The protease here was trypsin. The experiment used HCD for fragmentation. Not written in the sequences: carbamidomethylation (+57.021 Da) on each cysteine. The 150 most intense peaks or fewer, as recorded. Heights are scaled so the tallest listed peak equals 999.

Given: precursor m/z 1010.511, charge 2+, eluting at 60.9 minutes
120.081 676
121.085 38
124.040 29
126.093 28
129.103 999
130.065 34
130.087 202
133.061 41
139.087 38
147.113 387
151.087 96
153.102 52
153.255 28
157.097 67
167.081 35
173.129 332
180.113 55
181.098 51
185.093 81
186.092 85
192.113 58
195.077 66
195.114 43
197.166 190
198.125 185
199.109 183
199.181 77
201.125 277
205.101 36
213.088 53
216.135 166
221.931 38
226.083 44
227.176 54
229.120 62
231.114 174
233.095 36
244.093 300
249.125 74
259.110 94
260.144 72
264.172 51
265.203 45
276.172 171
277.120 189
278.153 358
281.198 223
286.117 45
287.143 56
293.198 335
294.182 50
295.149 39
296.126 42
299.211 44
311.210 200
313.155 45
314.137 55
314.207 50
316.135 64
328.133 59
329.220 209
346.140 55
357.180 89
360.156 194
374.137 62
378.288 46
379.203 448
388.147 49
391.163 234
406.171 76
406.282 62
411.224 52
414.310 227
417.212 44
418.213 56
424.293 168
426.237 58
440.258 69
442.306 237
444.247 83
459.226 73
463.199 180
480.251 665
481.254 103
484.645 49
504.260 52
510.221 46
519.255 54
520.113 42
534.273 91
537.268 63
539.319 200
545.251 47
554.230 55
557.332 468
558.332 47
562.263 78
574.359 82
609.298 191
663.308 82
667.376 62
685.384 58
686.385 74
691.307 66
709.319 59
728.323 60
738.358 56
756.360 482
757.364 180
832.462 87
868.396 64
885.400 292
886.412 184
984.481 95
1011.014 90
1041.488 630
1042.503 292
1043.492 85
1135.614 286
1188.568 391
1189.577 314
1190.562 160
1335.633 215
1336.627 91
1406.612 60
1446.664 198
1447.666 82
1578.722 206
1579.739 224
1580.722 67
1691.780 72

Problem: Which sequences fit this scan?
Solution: KSLIDQFFGVEFETTMK (prob. 99%)

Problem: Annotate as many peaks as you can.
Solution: 129.10 y1-H2O, 120.08 F immonium, 480.25 y4, 1041.49 y9, 756.36 y6, 557.33 b5, 379.20 y3, 1188.57 y10, 147.11 y1, 278.15 y2, 173.13 internal-SL-CO, 1189.58 y10 isotope, 244.09 internal-DQ, 885.40 y7, 1135.61 b10, 201.13 internal-SL, 442.31 b4, 391.16 internal-DQF, 414.31 a4, 1579.74 y13 isotope, 1335.63 y11, 329.22 b3, 1578.72 y13, 130.09 y1-NH3, 539.32 b5-H2O, 311.21 b3-H2O, 1446.66 y12-NH3, 609.30 y5, 277.12 internal-EF, 198.13 b2-H2O, 199.11 b2-NH3, 757.36 y6 isotope, 424.29 b4-H2O, 216.14 b2, 481.25 y4 isotope, 984.48 y8, 259.11 internal-EF-H2O, 1336.63 y11 isotope, 357.18 internal-IDQ, 832.46 b7, 1447.67 y12-NH3 isotope, 199.18 internal-LI-CO, 249.13 internal-EF-CO, 1691.78 y14, 260.14 y2-H2O, 157.10 internal-GV, 868.40 y7-NH3, 229.12 internal-ID, 667.38 b6-H2O, 685.38 b6, 738.36 y6-H2O, 227.18 internal-LI, 314.21 internal-SLI, 558.33 b5 isotope, 121.09 F immonium isotope, 205.10 internal-TM-CO, 233.10 internal-TM